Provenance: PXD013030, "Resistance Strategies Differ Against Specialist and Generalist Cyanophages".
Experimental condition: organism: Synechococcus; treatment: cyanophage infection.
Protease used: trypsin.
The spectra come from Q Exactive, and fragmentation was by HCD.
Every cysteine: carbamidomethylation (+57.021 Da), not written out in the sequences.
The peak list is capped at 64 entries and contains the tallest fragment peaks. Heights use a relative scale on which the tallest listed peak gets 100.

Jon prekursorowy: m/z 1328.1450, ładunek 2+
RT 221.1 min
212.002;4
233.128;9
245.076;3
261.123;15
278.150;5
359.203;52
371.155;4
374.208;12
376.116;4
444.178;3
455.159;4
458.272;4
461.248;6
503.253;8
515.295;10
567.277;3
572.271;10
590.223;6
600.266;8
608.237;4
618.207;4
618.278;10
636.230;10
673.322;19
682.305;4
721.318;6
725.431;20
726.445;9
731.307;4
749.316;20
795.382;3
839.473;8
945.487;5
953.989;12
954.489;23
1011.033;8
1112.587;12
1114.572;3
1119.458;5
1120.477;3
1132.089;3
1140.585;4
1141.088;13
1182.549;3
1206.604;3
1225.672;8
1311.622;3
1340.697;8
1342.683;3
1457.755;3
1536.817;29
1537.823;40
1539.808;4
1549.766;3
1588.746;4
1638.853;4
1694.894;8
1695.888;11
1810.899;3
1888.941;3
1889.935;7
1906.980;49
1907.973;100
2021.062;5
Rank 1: EDMPYLPDGTPVDICLNPLGVPSR
Confidence: 0.99
Runners-up: n/a
Precursor mass error: +1.3 ppm; Bonds covered: 14 of 23; Neutral mass: 2654.275 Da
Peak labels: 359.203 is y3 | 458.272 is y4 | 515.295 is y5 | 725.431 is y7 | 839.473 is y8 | 1112.587 is y10 | 1225.672 is y11 | 1340.697 is y12 | 1536.817 is y14 | 1694.894 is y16 | 1906.980 is y18 | 953.989 is y18^2+ | 1140.585 is y21^2+ | 245.076 is b2 | 376.116 is b3 | 636.230 is b5 | 749.316 is b6 | 1119.458 is b10 | 1888.941 is y18-H2O | 1889.935 is y18-NH3 | 455.159 is b4-H2O | 731.307 is b6-H2O | 608.237 is a5 | 721.318 is a6 | 233.128 is internal PY-CO | 261.123 is internal PY | 371.155 is internal PDGT | 374.208 is internal PYL | 567.277 is internal PDGTPV | 954.489 is y18^2+ isotope | 1537.823 is y14 isotope | 1695.888 is y16 isotope | 1907.973 is y18 isotope